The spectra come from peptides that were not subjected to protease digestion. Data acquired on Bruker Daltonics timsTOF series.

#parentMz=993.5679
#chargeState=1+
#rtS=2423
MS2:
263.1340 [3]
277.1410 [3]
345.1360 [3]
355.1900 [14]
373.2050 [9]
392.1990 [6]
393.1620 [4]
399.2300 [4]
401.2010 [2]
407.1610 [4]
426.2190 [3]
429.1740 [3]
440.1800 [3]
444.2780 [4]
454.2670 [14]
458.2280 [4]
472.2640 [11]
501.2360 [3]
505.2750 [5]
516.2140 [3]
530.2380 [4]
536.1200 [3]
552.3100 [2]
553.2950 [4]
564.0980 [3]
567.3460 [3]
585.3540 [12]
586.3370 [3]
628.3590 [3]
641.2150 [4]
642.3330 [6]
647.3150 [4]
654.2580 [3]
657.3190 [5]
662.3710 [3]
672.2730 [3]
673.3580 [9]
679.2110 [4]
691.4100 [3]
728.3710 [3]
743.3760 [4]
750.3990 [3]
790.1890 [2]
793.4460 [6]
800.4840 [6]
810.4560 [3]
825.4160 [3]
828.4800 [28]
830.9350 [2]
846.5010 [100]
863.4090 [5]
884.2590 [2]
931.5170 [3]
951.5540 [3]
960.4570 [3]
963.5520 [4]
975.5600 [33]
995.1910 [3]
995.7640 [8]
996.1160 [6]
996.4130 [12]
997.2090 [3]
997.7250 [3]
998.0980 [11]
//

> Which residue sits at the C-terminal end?
Phenylalanine, written F.

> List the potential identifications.
SVVSVISRF, firm, 98%

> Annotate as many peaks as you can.
precursor-H2O at 975.56 | b(8) at 828.48 | b(4)-H2O at 355.19 | b(5)-H2O at 454.27 | b(6) at 585.35 | b(5) at 472.26 | b(4) at 373.21 | y(4)-NH3 at 505.28 | a(5) at 444.28 | b(8)-H2O at 810.46 | b(6)-H2O at 567.35

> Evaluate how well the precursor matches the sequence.
By calculation the m/z is 993.5728, which means an error of -4.9 ppm.

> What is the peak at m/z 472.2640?
m/z: 472.2640 | Ion: b(5) | Description: the first 5 residues (SVVSV), charge 1+

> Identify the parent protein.
Dolichyl-diphosphooligosaccharide--protein glycosyltransferase subunit DAD1 (DAD1, P61803), residues 4 to 12.

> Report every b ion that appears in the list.
b4, b5, b6 and b8.